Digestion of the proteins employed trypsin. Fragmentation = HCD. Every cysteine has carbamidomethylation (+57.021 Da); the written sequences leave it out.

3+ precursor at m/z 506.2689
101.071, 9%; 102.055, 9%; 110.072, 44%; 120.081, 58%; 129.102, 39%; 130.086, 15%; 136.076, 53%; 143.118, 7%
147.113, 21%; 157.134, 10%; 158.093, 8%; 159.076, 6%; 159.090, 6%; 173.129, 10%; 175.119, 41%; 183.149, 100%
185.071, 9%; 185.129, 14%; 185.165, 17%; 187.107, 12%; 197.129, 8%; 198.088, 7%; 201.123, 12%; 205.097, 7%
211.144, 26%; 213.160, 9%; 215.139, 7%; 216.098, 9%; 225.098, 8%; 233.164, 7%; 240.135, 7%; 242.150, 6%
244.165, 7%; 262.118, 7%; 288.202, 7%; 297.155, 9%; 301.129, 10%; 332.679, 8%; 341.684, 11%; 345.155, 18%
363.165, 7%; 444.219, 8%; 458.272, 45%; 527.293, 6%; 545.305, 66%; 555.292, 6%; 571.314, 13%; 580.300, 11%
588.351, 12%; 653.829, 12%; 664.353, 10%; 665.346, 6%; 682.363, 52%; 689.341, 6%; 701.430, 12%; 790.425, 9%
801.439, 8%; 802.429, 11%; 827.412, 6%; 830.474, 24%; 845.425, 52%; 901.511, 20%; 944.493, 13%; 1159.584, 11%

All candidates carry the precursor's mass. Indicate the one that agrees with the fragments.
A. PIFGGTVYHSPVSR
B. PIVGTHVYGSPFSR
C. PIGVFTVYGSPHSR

PIFGGTVYHSPVSR, choice A.

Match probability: 99%
Ions assigned: {"H immonium": 110.072, "F immonium": 120.081, "Y immonium": 136.076, "y1-NH3": 158.093, "internal GT": 159.076, "internal TV-CO": 173.129, "y1": 175.119, "a2": 183.149, "internal VS": 187.107, "internal PV": 197.129, "internal GGT-H2O": 198.088, "internal TV": 201.123, "internal FG": 205.097, "b2": 211.144, "internal GGT": 216.098, "internal HS": 225.098, "internal FGG": 262.118, "internal YH": 301.129, "y6-H2O++": 332.679, "y6++": 341.684, "internal FGGT": 363.165, "y4": 458.272, "y5-H2O": 527.293, "y5": 545.305, "b6-H2O": 555.292, "y11++": 580.300, "y12++": 653.829, "y6-H2O": 664.353, "y6": 682.363, "y7-H2O": 827.412, "y7": 845.425, "y8": 944.493, "y11": 1159.584}